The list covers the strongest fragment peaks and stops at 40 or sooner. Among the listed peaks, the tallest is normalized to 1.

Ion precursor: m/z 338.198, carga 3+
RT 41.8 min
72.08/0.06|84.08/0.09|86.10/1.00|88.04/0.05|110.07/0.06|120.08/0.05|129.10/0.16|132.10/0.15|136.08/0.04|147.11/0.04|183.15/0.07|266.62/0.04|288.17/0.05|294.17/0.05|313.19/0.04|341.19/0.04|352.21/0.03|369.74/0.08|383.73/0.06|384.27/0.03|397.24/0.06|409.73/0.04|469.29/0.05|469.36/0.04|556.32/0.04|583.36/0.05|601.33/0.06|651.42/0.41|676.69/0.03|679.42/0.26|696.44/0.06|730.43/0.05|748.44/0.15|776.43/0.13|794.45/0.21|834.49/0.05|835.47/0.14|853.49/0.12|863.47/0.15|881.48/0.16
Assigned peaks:
| m/z | ion |
|---|---|
| 132.10 | y1 +L |
| 341.19 | b3 +SPR |
| 469.29 | b4 +K |
| 679.42 | b6 +PI |
| 794.45 | b7 +D |
| 881.48 | b8 +S |
| 776.43 | b7-H2O |
| 863.47 | b8-H2O |
| 651.42 | a6 |
| 853.49 | a8 |
| 84.08 | immonium K-NH3 |
| 86.10 | immonium L/I |
| 88.04 | immonium D |
Peptide call: SPRKPIDSL (prob. 99%)
Calculated monoisotopic mass: 1011.5713 Da; Cleavages seen: 5 of 8; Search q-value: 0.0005; From protein: Serine/arginine repetitive matrix protein 2 (SRRM2, Q9UQ35); Position in protein: 2677-2685; Taxon: Homo sapiens; Precursor neutral mass: 1011.572 Da; Order not shown by the fragments: S1-R3, P5-I6

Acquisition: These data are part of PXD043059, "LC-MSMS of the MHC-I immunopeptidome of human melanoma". Sample origin: Homo sapiens. The sample: extract: MHC class I immunoprecipitated peptides. The peptides under study were measured in the absence of a protease digestion step. Instrument: orbitrap.